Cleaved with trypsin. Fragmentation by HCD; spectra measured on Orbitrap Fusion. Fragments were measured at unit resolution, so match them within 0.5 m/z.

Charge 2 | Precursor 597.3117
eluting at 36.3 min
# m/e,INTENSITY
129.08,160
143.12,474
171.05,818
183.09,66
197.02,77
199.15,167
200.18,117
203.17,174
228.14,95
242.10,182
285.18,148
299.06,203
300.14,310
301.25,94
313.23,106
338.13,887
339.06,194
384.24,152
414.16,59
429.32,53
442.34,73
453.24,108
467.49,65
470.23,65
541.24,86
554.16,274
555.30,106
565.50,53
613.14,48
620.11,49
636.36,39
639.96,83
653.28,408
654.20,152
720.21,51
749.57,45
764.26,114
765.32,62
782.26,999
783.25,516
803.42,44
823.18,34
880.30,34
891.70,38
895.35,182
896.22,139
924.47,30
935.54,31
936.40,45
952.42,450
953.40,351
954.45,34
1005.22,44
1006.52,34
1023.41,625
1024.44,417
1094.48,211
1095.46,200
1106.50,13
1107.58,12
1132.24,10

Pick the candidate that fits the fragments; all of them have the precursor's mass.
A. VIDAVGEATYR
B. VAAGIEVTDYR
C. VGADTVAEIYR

B - VAAGIEVTDYR.

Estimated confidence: 99%
Annotation: a2 143.12; b2 171.05; b3 242.10; b4 299.06; y2 338.13; a5 384.24; y3 453.24; b6 541.24; y4 554.16; y4 iso1 555.30; y5-NH3 636.36; y5 653.28; y5 iso1 654.20; y6-H2O 764.26; y6 782.26; y6 iso1 783.25; y7 895.35; y8 952.42; y9-NH3 1006.52; y9 1023.41; y9 iso1 1024.44; y10 1094.48